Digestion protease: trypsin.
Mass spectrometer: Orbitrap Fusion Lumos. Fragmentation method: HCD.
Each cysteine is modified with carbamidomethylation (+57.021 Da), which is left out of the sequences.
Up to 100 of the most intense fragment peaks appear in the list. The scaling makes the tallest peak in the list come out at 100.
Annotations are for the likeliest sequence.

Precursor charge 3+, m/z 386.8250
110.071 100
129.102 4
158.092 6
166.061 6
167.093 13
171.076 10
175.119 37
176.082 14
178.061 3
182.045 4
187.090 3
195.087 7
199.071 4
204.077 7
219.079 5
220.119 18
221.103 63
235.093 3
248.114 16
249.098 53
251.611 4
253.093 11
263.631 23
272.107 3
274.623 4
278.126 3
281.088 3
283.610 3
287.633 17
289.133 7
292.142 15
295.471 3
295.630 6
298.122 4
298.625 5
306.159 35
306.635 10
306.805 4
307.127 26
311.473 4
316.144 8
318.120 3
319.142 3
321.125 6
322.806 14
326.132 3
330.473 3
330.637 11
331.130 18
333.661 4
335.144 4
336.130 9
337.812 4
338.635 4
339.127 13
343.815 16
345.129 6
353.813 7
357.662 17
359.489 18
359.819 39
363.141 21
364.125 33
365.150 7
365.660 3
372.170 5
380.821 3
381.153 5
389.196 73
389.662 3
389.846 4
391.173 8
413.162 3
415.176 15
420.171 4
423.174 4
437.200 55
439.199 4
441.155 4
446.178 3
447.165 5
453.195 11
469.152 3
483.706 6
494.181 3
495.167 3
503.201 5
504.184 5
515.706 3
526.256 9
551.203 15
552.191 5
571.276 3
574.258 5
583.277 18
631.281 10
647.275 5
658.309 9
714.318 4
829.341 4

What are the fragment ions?
175.119 = y1, 306.159 = y2, 437.200 = y3, 574.258 = y4, 287.633 = y4++, 631.281 = y5, 316.144 = y5++, 389.662 = y6++, 515.706 = y8++, 381.153 = b3, 158.092 = y1-NH3, 289.133 = y2-NH3, 420.171 = y3-NH3, 714.318 = y6-CH4SO, 357.662 = y6-CH4SO++, 829.341 = y7-CH4SO, 483.706 = y8-CH4SO++, 248.114 = b2-H2O, 249.098 = b2-NH3, 363.141 = b3-H2O, 364.125 = b3-NH3, 380.821 = precursor-H2O+++, 110.071 = imm(H)

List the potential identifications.
  QHDM[Oxidation]GHMMR, 90%
  QHDMGHM[Oxidation]MR, 5%
The doubt is over which residue is modified.

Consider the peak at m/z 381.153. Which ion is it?
Identity of m/z 381.153: b3 - the first 3 residues (QHD), charge 1+.